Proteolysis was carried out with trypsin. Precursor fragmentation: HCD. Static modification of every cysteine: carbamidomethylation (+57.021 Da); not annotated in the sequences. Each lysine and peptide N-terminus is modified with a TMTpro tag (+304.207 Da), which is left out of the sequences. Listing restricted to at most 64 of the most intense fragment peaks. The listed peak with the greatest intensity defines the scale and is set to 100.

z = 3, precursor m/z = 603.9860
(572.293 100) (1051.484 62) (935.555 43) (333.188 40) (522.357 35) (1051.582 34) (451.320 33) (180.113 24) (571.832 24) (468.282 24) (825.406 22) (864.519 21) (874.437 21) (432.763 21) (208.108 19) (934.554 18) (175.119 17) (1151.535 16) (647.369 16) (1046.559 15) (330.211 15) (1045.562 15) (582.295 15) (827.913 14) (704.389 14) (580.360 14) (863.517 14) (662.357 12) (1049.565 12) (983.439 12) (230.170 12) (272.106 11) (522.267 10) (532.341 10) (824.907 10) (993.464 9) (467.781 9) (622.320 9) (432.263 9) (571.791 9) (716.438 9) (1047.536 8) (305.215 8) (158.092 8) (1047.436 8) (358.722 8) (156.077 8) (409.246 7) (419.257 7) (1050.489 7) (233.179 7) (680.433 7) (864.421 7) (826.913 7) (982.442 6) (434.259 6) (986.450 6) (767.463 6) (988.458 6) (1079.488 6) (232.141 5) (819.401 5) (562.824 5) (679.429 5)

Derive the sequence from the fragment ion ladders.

Precursor record: m/z 603.9860 | charge 3+ | neutral mass 1808.936 Da.

y series, read from the C-terminus, starting from water plus a proton (19.018):
y1 451.320: +432.302 = K(+304.21)
y2 522.357: +71.037 = A
y4 716.438: +194.081 = a mass that would fit G + H
Gap between the last y ion and the whole peptide (MH+): 1093.51 = a gap, not read here

The b series goes from the N-terminus, and its starting value is a proton (1.007):
b1 419.257: +418.250 = N with the terminal +304.21
b2 532.341: +113.084 = L/I
b3 647.369: +115.028 = a mass that would fit D
b4 704.389: +57.020 = G
b5 864.421: +160.032 = C(+57.02)
b6 993.464: +129.043 = E
b8 1151.535: +158.071 = a mass that would fit A + S, or G + T
Last b ion to MH+ minus water: 640.40 = a gap, not read here

Between the cleavages of b 993.464 and y 716.438, by the precursor mass: 101.05 = T
Between the cleavages of b 1151.535 and y 716.438, by the precursor mass: 57.02 = G
Between the cleavages of b 1151.535 and y 522.357, by the precursor mass: 137.06 = H

Partial sequence: NL(115.028 Da)GCETGHAK. L stands for leucine or isoleucine, which have the same mass.

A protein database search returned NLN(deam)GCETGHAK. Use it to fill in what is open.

115.028: N(deam), 115.027 by calculation
Its calculated mass is 1808.934 Da, and the precursor gives 1808.936.

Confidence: very strong, 99%
Peak assignments:
tag ion: 305.215
y3++: 330.211
y4++: 358.722
y5++: 409.246
b1: 419.257
y1: 451.320
y2: 522.357
b2: 532.341
y8++: 582.295
b3: 647.369
b4: 704.389
y4: 716.438
b5: 864.421
b6: 993.464
b8: 1151.535